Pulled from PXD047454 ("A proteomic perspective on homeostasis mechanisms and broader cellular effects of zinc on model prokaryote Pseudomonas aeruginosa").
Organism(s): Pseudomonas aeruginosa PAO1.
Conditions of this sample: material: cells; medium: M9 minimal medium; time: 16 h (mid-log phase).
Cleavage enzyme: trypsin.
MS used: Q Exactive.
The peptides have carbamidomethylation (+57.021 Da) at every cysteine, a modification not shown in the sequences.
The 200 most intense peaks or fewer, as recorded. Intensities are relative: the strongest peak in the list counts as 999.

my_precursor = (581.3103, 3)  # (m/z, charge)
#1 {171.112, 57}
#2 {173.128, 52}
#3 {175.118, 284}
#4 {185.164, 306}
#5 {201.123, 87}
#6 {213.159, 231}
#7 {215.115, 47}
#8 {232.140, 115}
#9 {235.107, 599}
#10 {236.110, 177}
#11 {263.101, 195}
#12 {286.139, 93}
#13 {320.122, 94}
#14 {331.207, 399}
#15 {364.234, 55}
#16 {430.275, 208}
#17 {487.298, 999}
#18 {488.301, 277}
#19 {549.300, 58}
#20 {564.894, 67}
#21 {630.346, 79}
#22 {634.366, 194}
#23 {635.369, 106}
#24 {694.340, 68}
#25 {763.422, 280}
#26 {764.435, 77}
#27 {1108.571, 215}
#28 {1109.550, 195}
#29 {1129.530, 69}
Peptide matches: {"VLLIHGSSGDEFGVVGR": "99%"}
Monoisotopic mass: 1740.9159 Da | Cleavages seen: 7 of 16 | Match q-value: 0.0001 | Observed mass: 1740.909 Da
Ion assignments: 175.118 [y1+], 232.140 [y2+], 331.207 [y3+], 430.275 [y4+], 487.298 [y5+], 634.366 [y6+], 213.159 [b2+], 1108.571 [b11+], 215.115 [y2-NH3+], 185.164 [a2+], 364.234 [int(LIH)], 488.301 [y5+ isotope], 635.369 [y6+ isotope]